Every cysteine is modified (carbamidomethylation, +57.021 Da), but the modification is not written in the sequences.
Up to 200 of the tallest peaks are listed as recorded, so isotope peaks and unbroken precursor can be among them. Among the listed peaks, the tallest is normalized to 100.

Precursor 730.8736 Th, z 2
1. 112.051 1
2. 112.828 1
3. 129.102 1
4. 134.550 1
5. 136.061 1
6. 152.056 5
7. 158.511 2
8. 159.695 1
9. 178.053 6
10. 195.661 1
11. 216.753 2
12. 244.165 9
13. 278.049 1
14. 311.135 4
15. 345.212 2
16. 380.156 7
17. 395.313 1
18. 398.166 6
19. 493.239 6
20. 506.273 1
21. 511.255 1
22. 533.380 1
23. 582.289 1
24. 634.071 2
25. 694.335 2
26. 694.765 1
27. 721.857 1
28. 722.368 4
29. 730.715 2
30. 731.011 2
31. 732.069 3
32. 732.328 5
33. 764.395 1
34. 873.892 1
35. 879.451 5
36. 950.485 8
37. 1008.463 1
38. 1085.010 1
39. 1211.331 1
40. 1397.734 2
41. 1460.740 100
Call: (pyro)-QAQSLAGKGYETPK
Certainty: near certain, 99%
Modifications: cyclisation to pyroglutamate on the N-terminus
Formula: C64H101N17O22
Error: +1.3 ppm
Backbone bonds with an ion: 7 of 13
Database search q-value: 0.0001
Species: Escherichia coli
Assignments:
244.165  y2
345.212  y3
694.335  y6
879.451  y8
950.485  y9
311.135  b3
398.166  b4
511.255  b5
582.289  b6
129.102  y1-H2O
380.156  b4-H2O
493.239  b5-H2O
721.857  precursor-H2O 2+
722.368  precursor-NH3 2+
1460.740  precursor

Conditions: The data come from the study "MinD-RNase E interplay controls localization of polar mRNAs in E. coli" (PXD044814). The biological material was derived from Escherichia coli. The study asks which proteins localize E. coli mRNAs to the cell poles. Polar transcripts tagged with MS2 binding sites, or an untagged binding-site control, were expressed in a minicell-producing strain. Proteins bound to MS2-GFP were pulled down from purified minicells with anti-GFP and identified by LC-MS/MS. Conditions of this sample: strain: chi1488 (minicell-producing); material: minicells (cell poles); extract: anti-GFP pull-down of MS2-GFP-bound RNA, on-bead tryptic digest. The protein sample was treated with trypsin for digestion. The peptides were measured on Q Exactive Plus. Note that fragments of known charge are reported as if singly charged.